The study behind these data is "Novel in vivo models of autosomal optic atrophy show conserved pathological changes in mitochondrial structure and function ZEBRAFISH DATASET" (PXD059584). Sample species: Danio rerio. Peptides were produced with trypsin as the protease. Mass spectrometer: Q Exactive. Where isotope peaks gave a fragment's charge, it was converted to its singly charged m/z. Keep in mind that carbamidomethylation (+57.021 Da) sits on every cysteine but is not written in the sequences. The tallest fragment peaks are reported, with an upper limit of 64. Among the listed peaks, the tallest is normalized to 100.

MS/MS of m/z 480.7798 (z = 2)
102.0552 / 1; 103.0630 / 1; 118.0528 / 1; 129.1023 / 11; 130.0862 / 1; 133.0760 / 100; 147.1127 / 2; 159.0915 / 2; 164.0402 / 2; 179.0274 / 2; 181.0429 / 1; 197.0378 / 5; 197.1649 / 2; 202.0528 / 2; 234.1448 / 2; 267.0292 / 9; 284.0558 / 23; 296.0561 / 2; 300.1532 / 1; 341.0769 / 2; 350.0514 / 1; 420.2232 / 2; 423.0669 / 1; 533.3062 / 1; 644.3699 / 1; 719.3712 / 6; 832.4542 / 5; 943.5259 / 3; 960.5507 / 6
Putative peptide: KLGELWSK - 90%
Chemical formula: C45H73N11O12 | Calculated mass: 959.5440 Da | Precursor mass error: +1.1 ppm | Cleavages seen: 6 of 7 | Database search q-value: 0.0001 | Protein's organism: Danio rerio | Precursor neutral mass: 959.545 Da | Residues whose order the peaks leave open: G3-E4
Peaks accounted for:
- 129.1023: y(1)-H2O
- 960.5507: p
- 719.3712: y(6)
- 832.4542: y(7)
- 234.1448: y(2)
- 159.0915: immonium W
- 147.1127: y(1)
- 420.2232: y(3)
- 130.0862: y(1)-NH3
- 102.0552: immonium E
- 533.3062: y(4)